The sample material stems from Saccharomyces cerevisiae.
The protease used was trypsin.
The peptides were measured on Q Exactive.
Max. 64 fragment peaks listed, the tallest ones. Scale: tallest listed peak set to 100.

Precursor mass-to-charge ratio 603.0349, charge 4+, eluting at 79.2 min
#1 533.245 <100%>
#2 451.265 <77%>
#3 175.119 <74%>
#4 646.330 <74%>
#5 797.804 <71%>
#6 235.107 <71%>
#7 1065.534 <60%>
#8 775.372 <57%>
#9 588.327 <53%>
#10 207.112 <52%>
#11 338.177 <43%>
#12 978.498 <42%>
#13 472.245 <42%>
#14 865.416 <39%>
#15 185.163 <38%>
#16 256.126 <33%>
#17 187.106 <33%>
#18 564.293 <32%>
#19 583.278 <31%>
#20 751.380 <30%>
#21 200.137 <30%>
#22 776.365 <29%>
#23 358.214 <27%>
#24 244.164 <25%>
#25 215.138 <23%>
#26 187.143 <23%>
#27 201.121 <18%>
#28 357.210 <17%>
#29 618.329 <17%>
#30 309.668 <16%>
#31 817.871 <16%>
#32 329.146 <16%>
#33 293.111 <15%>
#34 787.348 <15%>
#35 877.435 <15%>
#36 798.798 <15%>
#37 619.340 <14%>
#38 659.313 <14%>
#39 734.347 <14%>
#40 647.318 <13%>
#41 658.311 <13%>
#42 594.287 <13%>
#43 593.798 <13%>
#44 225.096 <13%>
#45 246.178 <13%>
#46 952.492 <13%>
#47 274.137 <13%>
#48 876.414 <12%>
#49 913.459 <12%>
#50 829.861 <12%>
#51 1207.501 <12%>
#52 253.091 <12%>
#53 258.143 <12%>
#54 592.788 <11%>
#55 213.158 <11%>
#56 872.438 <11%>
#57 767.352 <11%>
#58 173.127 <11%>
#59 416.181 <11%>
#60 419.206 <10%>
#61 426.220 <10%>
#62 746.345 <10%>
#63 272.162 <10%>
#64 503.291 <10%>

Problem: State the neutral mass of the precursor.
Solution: 2408.110 Da = 4 × (m/z − 1.00728).

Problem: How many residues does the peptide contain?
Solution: A total of 19 residues.

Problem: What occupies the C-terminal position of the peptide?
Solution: Arginine, i.e. R.

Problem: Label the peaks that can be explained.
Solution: y1 +R (175.119), y2 +Y (338.177), y3 +I (451.265), y4 +H (588.327), y5 +Y (751.380), y6 +N (865.416), y7 +L (978.498), y8 +S (1065.534), y10 2+ +DH (659.313), y12 2+ +SE (767.352), y13 2+ +T (817.871), b3 +FRD (419.206), b4 +N (533.245), b5 +I (646.330), b6 +E (775.372), b7 +T (876.414), b10 +SED (1207.501), b14 2+ (829.861), y5-NH3 (734.347), y9-H2O 2+ (592.788), a5 (618.329), internal SL-CO (173.127), internal SL (201.121), internal HS (225.096), internal DH (253.091)

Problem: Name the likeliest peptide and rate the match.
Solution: FRDNIETSEDHSLNYHIYR, confident, 99%